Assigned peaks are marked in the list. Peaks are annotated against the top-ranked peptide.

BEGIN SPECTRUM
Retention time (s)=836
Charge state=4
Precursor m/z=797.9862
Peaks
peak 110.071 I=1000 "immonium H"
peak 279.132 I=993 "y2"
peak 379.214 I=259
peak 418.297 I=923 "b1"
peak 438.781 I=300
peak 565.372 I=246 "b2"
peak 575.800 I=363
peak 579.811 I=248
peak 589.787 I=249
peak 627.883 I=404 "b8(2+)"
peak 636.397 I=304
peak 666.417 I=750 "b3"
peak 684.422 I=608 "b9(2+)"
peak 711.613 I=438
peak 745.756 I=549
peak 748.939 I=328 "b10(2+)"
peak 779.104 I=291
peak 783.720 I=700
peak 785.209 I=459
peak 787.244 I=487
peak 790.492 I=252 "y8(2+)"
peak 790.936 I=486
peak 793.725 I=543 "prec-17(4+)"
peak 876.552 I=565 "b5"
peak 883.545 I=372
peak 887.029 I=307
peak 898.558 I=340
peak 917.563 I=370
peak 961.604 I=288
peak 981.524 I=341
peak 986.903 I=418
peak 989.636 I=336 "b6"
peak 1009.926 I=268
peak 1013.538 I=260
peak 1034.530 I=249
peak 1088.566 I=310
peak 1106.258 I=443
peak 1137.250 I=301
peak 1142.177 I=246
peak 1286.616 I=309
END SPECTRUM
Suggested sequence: (+304.21)-IFTPLLHQIELEK(+304.21)PK(+304.21)PIPY
Match confidence: very high
Alternatives: nothing close
Elemental formula: C135[13C]21H249N27[15N]6O36; Theoretical neutral mass: 3187.9195 Da; Precursor error: -1.2 ppm; Matched intensity: 41%; Bond coverage: 10 of 18; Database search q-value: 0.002; Protein match: Glucose-6-phosphate 1-dehydrogenase (G6PD, P11413); Precursor neutral mass: 3187.916 Da; Cleavage: one end was not made by the enzyme

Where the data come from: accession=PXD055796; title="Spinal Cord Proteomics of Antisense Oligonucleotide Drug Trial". Sample origin: Homo sapiens. Cleaved with trypsin. Acquisition details: instrument Orbitrap Astral, fragmentation HCD.